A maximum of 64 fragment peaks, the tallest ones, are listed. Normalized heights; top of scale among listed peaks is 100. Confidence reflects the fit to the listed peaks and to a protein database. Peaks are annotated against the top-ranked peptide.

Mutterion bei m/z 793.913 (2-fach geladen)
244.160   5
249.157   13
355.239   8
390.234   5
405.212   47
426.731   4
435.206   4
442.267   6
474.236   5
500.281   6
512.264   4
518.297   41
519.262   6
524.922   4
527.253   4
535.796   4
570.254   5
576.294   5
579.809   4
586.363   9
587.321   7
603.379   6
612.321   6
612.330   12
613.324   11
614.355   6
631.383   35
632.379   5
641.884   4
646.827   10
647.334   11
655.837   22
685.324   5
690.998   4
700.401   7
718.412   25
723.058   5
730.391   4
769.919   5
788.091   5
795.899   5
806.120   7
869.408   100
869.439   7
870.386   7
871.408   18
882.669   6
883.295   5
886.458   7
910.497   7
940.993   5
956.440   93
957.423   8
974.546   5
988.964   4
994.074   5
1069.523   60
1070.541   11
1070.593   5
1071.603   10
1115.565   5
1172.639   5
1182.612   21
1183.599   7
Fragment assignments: 612.32 = y5, 869.41 = y7 +PC[Carbamidomethyl], 435.21 = y7 2+, 956.44 = y8 +S, 1069.52 = y9 +L, 1182.61 = y10 +I, 655.84 = y11 2+ +Q, 405.21 = b3 +YIQ, 518.30 = b4 +I, 631.38 = b5 +L, 718.41 = b6 +S, 646.83 = y11-H2O 2+, 500.28 = b4-H2O, 614.36 = b5-NH3, 700.40 = b6-H2O, 249.16 = a2, 442.27 = int QILS, 647.33 = y11-H2O 2+ M+1
Sequence: YIQILSPC[Carbamidomethyl]PPGWR
P(correct): 99%
Modifications: carbamidomethylation on C8
Molecular formula: C74H111N19O18S
Intensity explained: 64%
Backbone bonds with an ion: 6 of 12
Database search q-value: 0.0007
Source protein: Pyruvate synthase subunit PorB (NEF87_002422, A0ABY6HTD5)
Location: 207-219
Organism: Candidatus Lokiarchaeum

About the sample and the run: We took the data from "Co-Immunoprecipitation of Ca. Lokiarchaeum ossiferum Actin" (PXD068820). The sample under study is from Candidatus Lokiarchaeum ossiferum. The sample: material: formaldehyde-crosslinked cell lysate; treatment: IgG beads (control); extract: immunoprecipitation, on-bead digest. Digestion: trypsin. Instrument: timsTOF HT.